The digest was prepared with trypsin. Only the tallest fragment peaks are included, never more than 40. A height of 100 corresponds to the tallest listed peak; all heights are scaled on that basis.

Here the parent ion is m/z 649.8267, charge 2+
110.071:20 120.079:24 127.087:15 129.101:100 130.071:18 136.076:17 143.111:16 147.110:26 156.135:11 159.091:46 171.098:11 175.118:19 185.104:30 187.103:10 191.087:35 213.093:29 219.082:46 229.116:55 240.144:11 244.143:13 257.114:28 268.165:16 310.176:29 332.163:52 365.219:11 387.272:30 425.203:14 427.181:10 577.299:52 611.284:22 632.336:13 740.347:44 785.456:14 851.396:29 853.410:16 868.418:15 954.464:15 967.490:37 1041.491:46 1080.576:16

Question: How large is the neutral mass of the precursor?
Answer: A neutral mass of 1297.639 Da follows from (m/z − 1.00728) × 2.

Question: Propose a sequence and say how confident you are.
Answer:
  M(+15.99)ALVQYPDFAK, 99%

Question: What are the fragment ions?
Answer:
120.079  F immonium
136.076  Y immonium
147.110  y1
191.087  a2
219.082  b2
268.165  b3-CH4SO
332.163  b3
365.219  y3
577.299  y5
851.396  y7-NH3
868.418  y7
967.490  y8
1080.576  y9